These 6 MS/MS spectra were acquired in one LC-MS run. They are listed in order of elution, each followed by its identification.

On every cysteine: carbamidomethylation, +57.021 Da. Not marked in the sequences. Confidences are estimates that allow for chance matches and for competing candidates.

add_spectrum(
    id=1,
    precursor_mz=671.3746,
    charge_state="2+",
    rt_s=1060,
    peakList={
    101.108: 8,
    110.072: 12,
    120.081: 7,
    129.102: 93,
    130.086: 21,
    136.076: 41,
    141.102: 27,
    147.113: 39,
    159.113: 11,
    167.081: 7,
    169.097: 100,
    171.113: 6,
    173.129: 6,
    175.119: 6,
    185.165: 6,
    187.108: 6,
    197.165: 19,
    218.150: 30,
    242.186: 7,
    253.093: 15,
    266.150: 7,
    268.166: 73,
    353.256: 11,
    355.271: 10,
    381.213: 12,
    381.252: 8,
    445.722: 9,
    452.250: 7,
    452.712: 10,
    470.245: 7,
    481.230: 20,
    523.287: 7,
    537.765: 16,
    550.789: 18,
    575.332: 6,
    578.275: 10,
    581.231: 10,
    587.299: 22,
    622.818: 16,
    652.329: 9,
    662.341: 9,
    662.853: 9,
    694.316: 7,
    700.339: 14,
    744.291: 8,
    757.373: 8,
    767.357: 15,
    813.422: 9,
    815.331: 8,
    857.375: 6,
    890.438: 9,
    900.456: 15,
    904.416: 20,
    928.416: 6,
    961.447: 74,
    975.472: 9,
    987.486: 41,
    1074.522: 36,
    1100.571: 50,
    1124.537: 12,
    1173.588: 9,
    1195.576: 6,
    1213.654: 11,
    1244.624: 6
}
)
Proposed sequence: KIISSLTEHASR (probable, 90%)
Marked peaks:
m/z 175.119: y_1
m/z 470.245: y_4
m/z 700.339: y_6
m/z 813.422: y_7
m/z 900.456: y_8
m/z 987.486: y_9
m/z 1100.571: y_10
m/z 550.789: y_10^2+
m/z 1213.654: y_11
m/z 242.186: b_2
m/z 355.271: b_3
m/z 101.108: a_1
m/z 110.072: imm(H)

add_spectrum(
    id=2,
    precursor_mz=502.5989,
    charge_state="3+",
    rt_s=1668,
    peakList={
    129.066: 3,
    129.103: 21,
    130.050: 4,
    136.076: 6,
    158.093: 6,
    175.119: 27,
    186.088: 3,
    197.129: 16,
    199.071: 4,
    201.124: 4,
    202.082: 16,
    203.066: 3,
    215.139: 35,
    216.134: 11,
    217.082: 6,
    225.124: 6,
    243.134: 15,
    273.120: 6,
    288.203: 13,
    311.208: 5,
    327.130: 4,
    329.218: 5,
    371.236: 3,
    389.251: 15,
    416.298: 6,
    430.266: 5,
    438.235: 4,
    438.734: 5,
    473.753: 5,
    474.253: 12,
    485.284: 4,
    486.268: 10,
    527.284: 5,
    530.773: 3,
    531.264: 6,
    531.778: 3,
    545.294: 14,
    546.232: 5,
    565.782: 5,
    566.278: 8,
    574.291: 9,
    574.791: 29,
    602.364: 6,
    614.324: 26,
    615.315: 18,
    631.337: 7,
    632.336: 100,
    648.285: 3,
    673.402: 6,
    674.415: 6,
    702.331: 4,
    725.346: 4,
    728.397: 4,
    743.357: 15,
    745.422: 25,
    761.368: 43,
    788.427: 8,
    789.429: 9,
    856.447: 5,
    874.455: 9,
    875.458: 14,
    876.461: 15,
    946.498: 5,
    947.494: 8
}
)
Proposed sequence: SKLTDSEIENTLR (confident, 99%)
Marked peaks:
m/z 175.119: y_1
m/z 288.203: y_2
m/z 389.251: y_3
m/z 745.422: y_6
m/z 216.134: b_2
m/z 329.218: b_3
m/z 430.266: b_4
m/z 545.294: b_5
m/z 761.368: b_7
m/z 874.455: b_8
m/z 158.093: y_1-NH3
m/z 371.236: y_3-H2O
m/z 485.284: y_4-H2O
m/z 486.268: y_4-NH3
m/z 728.397: y_6-NH3
m/z 311.208: b_3-H2O
m/z 527.284: b_5-H2O
m/z 743.357: b_7-H2O
m/z 856.447: b_8-H2O
m/z 197.129: int(LT-H2O)
m/z 199.071: int(TD-H2O)
m/z 203.066: int(DS)
m/z 215.139: int(LT)
m/z 217.082: int(TD)
Further peaks fit a co-eluting peptide: ELISNASDAADKLR, 3+, precursor 501.60. Ions: b_2 243.134, y_3 416.298, y_5 602.364, y_6 673.402, y_7 788.427, y_8 875.458, y_9 946.498

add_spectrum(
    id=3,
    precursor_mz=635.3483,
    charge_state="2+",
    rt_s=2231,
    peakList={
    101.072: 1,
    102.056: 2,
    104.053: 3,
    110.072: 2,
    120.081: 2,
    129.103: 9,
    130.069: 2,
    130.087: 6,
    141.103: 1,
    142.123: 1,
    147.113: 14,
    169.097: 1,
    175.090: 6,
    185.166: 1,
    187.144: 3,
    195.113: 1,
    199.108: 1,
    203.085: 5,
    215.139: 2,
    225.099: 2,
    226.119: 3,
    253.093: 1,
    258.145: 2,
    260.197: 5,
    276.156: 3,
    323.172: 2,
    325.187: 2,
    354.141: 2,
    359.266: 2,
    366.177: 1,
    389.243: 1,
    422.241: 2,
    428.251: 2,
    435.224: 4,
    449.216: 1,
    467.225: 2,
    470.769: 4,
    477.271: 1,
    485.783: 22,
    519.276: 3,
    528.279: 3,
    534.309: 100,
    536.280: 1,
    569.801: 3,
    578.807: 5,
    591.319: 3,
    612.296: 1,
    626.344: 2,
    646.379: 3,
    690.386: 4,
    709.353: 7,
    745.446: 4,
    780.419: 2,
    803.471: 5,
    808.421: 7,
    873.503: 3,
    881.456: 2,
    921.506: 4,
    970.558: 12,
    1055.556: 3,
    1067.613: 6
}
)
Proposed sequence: MAPPQVSAEVLK (confident, 99%)
Marked peaks:
m/z 147.113: y_1
m/z 260.197: y_2
m/z 359.266: y_3
m/z 646.379: y_6
m/z 745.446: y_7
m/z 873.503: y_8
m/z 970.558: y_9
m/z 485.783: y_9^2+
m/z 1067.613: y_10
m/z 534.309: y_10^2+
m/z 203.085: b_2
m/z 129.103: y_1-H2O
m/z 130.087: y_1-NH3
m/z 428.251: y_8-H2O^2+
m/z 477.271: y_9-NH3^2+
m/z 175.090: a_2
m/z 626.344: parent-H2O^2+
m/z 141.103: int(AP-CO)
m/z 169.097: int(AP)
m/z 195.113: int(PP)
m/z 226.119: int(PQ)
m/z 258.145: int(VSA)
m/z 323.172: int(PPQ)
m/z 325.187: int(PQV)
m/z 422.241: int(PPQV)
m/z 612.296: int(PQVSAE)
m/z 101.072: imm(Q)
m/z 102.056: imm(E)
m/z 104.053: imm(M)

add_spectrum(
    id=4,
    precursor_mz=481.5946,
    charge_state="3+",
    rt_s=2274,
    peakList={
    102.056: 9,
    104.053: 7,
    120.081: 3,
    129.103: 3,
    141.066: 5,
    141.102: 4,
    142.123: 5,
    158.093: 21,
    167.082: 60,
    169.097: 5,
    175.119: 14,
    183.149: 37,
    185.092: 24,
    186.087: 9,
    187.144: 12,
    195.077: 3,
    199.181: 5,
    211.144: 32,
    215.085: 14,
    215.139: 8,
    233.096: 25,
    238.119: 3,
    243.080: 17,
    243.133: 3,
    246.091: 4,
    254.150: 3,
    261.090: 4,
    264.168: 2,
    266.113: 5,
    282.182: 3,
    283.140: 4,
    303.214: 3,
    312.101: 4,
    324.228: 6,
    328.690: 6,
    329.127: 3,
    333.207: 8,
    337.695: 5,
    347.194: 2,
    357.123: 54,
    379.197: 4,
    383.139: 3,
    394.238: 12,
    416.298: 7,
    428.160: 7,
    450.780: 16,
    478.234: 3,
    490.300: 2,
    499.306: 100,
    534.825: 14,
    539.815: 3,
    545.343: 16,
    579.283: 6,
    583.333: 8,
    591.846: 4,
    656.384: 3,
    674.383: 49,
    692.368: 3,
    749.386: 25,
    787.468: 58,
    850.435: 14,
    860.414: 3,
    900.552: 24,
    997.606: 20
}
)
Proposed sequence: EMNAPLIEEIKR (confident, 99%)
Marked peaks:
m/z 175.119: y_1
m/z 303.214: y_2
m/z 416.298: y_3
m/z 545.343: y_4
m/z 674.383: y_5
m/z 337.695: y_5^2+
m/z 787.468: y_6
m/z 394.238: y_6^2+
m/z 900.552: y_7
m/z 450.780: y_7^2+
m/z 997.606: y_8
m/z 499.306: y_8^2+
m/z 534.825: y_9^2+
m/z 591.846: y_10^2+
m/z 261.090: b_2
m/z 158.093: y_1-NH3
m/z 264.168: y_4-H2O^2+
m/z 328.690: y_5-H2O^2+
m/z 490.300: y_8-H2O^2+
m/z 583.333: y_10-NH3^2+
m/z 243.080: b_2-H2O
m/z 357.123: b_3-H2O
m/z 428.160: b_4-H2O
m/z 102.056: a_1
m/z 233.096: a_2
m/z 141.102: int(AP-CO)
m/z 169.097: int(AP)
m/z 183.149: int(PL-CO)
m/z 186.087: int(NA)
m/z 211.144: int(PL)
m/z 215.139: int(IE-CO)
m/z 243.133: int(IE)
m/z 246.091: int(MN)
m/z 282.182: int(APL)
m/z 283.140: int(NAP)
m/z 324.228: int(PLI)
m/z 104.053: imm(M)

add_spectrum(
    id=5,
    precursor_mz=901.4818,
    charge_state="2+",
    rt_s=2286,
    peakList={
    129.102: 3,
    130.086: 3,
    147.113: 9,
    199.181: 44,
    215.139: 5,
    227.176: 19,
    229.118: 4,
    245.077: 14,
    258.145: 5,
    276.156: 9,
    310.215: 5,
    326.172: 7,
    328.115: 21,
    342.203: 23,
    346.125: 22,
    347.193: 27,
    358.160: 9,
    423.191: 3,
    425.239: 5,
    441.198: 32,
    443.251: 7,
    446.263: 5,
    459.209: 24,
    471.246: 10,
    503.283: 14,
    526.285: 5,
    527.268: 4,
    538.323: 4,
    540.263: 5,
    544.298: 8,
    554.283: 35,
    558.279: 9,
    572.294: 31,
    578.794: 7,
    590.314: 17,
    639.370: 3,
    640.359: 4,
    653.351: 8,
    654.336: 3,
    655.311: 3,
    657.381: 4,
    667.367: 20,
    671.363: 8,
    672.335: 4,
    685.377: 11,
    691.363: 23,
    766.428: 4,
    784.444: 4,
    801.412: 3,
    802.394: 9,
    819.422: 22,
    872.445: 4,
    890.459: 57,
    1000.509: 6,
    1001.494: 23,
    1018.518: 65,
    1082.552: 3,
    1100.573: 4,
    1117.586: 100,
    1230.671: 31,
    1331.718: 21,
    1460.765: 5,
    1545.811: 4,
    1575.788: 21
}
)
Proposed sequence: LIDETIVQAQTSGVAEK (confident, 99%)
Marked peaks:
m/z 147.113: y_1
m/z 276.156: y_2
m/z 347.193: y_3
m/z 446.263: y_4
m/z 503.283: y_5
m/z 590.314: y_6
m/z 691.363: y_7
m/z 819.422: y_8
m/z 890.459: y_9
m/z 1018.518: y_10
m/z 1117.586: y_11
m/z 1230.671: y_12
m/z 1331.718: y_13
m/z 1460.765: y_14
m/z 1575.788: y_15
m/z 227.176: b_2
m/z 342.203: b_3
m/z 471.246: b_4
m/z 572.294: b_5
m/z 685.377: b_6
m/z 784.444: b_7
m/z 129.102: y_1-H2O
m/z 130.086: y_1-NH3
m/z 258.145: y_2-H2O
m/z 801.412: y_8-H2O
m/z 802.394: y_8-NH3
m/z 872.445: y_9-H2O
m/z 1000.509: y_10-H2O
m/z 1001.494: y_10-NH3
m/z 554.283: b_5-H2O
m/z 667.367: b_6-H2O
m/z 766.428: b_7-H2O
m/z 199.181: a_2
m/z 443.251: a_4
m/z 544.298: a_5
m/z 657.381: a_6
m/z 215.139: int(TI)
m/z 229.118: int(ID)
m/z 245.077: int(DE)
m/z 328.115: int(DET-H2O)
m/z 346.125: int(DET)
m/z 358.160: int(IDE)
m/z 459.209: int(IDET)

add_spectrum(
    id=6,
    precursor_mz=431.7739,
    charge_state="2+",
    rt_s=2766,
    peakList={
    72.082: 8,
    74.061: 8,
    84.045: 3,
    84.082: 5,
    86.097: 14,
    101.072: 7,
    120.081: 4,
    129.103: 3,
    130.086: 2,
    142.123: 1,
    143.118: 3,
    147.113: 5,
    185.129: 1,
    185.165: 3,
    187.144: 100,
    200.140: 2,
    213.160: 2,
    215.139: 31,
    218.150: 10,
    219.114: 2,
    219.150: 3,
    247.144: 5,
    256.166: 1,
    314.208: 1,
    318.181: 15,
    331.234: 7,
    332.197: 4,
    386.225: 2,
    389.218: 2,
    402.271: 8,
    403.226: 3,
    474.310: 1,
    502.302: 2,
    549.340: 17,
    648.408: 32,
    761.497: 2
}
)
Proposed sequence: TLVFALAK (confident, 99%)
Marked peaks:
m/z 147.113: y_1
m/z 218.150: y_2
m/z 331.234: y_3
m/z 402.271: y_4
m/z 549.340: y_5
m/z 648.408: y_6
m/z 761.497: y_7
m/z 215.139: b_2
m/z 314.208: b_3
m/z 129.103: y_1-H2O
m/z 130.086: y_1-NH3
m/z 200.140: y_2-H2O
m/z 74.061: a_1
m/z 187.144: a_2
m/z 185.129: int(AL)
m/z 185.165: int(LV-CO)
m/z 213.160: int(LV)
m/z 219.114: int(FA)
m/z 219.150: int(VF-CO)
m/z 247.144: int(VF)
m/z 256.166: int(ALA)
m/z 318.181: int(VFA)
m/z 332.197: int(FAL)
m/z 72.082: imm(V)
m/z 84.082: imm(K-NH3)
m/z 86.097: imm(L/I)
m/z 120.081: imm(F)

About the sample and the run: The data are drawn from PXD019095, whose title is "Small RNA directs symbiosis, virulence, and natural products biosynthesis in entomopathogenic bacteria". The sample was obtained from Photorhabdus laumondii. Peptides were produced with trypsin as the protease. The mass spectrometer was Q Exactive.